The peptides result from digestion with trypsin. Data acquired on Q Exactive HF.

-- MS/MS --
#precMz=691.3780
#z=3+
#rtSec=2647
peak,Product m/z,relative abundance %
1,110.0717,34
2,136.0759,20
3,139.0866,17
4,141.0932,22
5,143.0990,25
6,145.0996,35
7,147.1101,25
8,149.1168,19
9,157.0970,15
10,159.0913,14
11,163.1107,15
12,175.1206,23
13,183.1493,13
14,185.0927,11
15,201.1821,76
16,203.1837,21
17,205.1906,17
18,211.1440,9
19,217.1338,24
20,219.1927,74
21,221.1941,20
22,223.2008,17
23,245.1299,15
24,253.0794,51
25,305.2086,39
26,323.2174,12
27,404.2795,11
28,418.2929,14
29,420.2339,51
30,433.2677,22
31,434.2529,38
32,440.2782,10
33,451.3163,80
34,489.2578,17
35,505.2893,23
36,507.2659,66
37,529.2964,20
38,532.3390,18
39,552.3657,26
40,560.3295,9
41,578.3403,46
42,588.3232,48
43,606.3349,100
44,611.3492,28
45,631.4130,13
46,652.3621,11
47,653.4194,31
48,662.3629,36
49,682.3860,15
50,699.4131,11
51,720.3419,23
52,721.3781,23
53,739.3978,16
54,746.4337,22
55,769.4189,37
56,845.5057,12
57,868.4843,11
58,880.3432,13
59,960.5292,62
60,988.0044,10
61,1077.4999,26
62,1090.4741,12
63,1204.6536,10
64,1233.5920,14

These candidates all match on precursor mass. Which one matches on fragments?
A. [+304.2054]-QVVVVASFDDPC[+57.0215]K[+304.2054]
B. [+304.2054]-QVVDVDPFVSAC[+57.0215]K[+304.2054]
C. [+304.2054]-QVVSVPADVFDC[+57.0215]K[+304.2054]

B, which is [+304.2054]-QVVDVDPFVSAC[+57.0215]K[+304.2054].

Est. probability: 99%
Explained peaks: 451.3163 -> y1 | 611.3492 -> y2 | 682.3860 -> y3 | 769.4189 -> y4 | 868.4843 -> y5 | 721.3781 -> y10++ | 433.2677 -> b1 | 532.3390 -> b2 | 631.4130 -> b3 | 746.4337 -> b4 | 845.5057 -> b5 | 960.5292 -> b6 | 1204.6536 -> b8